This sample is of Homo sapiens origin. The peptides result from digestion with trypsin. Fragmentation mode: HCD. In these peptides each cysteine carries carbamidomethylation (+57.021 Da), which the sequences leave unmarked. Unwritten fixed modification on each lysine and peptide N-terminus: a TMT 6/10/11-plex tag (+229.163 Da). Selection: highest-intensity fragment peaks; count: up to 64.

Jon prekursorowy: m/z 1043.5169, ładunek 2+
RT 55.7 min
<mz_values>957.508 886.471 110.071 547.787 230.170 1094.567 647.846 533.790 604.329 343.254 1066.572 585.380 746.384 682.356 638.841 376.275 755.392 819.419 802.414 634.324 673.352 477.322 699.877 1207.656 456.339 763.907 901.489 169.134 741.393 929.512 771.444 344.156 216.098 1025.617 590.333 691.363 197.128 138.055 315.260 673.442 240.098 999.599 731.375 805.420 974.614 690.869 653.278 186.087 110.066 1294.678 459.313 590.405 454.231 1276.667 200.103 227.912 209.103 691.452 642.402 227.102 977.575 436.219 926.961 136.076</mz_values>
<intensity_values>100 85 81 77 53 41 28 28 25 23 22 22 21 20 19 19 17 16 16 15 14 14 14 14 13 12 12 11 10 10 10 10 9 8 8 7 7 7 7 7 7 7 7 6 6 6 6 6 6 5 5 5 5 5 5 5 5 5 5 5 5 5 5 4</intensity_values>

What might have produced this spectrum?
LLEGEDAHLSSQQASGQS
Estimated probability: 99%

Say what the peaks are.
110.071 -> immonium H, 186.087 -> int(GQ), 200.103 -> int(QA), 209.103 -> int(AH), 216.098 -> y2-H2O, 230.170 -> intact tag, 315.260 -> a1, 343.254 -> b1, 344.156 -> int(SQQ), 456.339 -> b2, 585.380 -> b3, 604.329 -> b9++, 638.841 -> b10-H2O++, 642.402 -> b4, 647.846 -> b10++, 682.356 -> b11-H2O++, 691.363 -> b11++, 746.384 -> b12-H2O++, 755.392 -> b12++, 771.444 -> b5, 819.419 -> b13++, 886.471 -> b6, 926.961 -> b16++, 929.512 -> a7, 957.508 -> b7, 1066.572 -> a8, 1094.567 -> b8, 1207.656 -> b9, 1276.667 -> b10-H2O, 1294.678 -> b10

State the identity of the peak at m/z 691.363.
m/z 691.363 is due to b11++, that is, the first 11 residues (LLEGEDAHLSS), charge 2+.